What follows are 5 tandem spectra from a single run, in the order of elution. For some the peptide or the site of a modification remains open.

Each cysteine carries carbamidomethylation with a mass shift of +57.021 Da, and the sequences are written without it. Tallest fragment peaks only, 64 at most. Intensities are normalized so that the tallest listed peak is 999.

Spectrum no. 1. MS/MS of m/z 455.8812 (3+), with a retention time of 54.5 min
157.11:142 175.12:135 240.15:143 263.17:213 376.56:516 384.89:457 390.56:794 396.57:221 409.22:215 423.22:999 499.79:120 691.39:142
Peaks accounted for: 157.11 b2++ | 175.12 y1 | 240.15 b4-H3PO4++ | 263.17 y4++ | 423.22 precursor-H3PO4+++ | 691.39 y6-H3PO4
Interpretation: RRPS[Phospho]PS[Phospho]PPRR (confidence 0.75) / other (confidence 0.25)

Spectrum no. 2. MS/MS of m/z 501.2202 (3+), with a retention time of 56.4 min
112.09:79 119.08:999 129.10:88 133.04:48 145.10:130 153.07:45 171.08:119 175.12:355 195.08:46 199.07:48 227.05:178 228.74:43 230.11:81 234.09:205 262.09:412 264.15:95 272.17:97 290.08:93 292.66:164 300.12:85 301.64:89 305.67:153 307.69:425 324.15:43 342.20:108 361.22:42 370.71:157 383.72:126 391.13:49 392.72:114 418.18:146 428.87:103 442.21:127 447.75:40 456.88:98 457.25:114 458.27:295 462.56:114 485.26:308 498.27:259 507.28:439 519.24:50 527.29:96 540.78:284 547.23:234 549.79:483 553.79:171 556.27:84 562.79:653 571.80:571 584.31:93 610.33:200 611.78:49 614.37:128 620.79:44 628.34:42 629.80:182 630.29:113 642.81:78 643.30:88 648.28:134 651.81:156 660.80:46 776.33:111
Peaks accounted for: 112.09 imm R-NH3 | 133.04 imm C(cam) | 175.12 y1 | 234.09 a2 | 262.09 b2 | 307.69 y5++ | 342.20 y6-H2O++ | 391.13 b3 | 392.72 y7-H3PO4++ | 507.28 y9-H3PO4++ | 556.27 y9++ | 571.80 y10-H3PO4++ | 611.78 y10-H2O++ | 614.37 y5 | 620.79 y10++ | 651.81 y11-H3PO4++
Interpretation: TCETQT[Phospho]SPSVRR (confidence 0.90)
Precursor mass error: -0.3 ppm

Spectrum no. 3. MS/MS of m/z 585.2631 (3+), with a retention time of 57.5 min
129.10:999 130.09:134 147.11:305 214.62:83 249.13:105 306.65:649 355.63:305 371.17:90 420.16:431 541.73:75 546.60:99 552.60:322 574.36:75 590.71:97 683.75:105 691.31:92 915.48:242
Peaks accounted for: nothing assigned
Interpretation: not identified

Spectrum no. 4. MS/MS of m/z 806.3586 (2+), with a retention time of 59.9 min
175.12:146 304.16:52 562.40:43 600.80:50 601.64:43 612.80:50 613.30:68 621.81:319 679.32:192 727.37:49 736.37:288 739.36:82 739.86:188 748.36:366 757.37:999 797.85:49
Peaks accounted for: nothing assigned
Interpretation: not identified

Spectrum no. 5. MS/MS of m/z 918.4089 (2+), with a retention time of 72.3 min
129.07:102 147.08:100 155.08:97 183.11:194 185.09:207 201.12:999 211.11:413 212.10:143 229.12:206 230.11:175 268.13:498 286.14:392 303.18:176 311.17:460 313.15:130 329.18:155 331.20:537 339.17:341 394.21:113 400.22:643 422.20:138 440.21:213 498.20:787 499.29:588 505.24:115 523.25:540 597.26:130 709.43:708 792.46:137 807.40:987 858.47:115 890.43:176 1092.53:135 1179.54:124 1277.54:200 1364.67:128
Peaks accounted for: 129.07 internal-GA | 185.09 internal-PS | 201.12 a2 | 211.11 b2-H2O | 212.10 internal-GAT-H2O | 229.12 b2 | 230.11 internal-GAT | 268.13 b3-H2O | 286.14 b3 | 329.18 internal-VGAT | 331.20 y3 | 339.17 b4-H2O | 400.22 y4-H3PO4 | 440.21 b5-H2O | 498.20 y4 | 499.29 y5-H3PO4 | 597.26 y5 | 709.43 y7-H3PO4 | 807.40 y7 | 890.43 y8-H3PO4 | 1092.53 y10-H3PO4 | 1277.54 y11
Interpretation: EVGATTSTTT[Phospho]PIVS[Phospho]PSK (confidence 0.75) / EVGATTST[Phospho]TTPIVS[Phospho]PSK (confidence 0.15)
These differ only in where the modification sits.
Species: Caenorhabditis elegans

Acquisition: Taxonomy: Caenorhabditis elegans. The study asks how C. elegans encodes a learned salt concentration, and seeks neuronal targets of the kinase PKC-1. Neuron-specific proteins were biotinylated by pan-neuronal TurboID and enriched with streptavidin. Total and phosphopeptide profiles were then compared between pkc-1 loss-of-function mutants and worms expressing gain-of-function pkc-1 pan-neuronally, in triplicate. Experimental condition: material: whole animals, neuronal proteins labelled by TurboID; genotype: pkc-1(nj3) loss of function; pan-neuronal TurboID; time: young adult; extract: streptavidin-enriched proteins, phosphopeptides. The proteins underwent trypsin digestion. The instrument in this experiment was Q Exactive HF; ions were fragmented by HCD.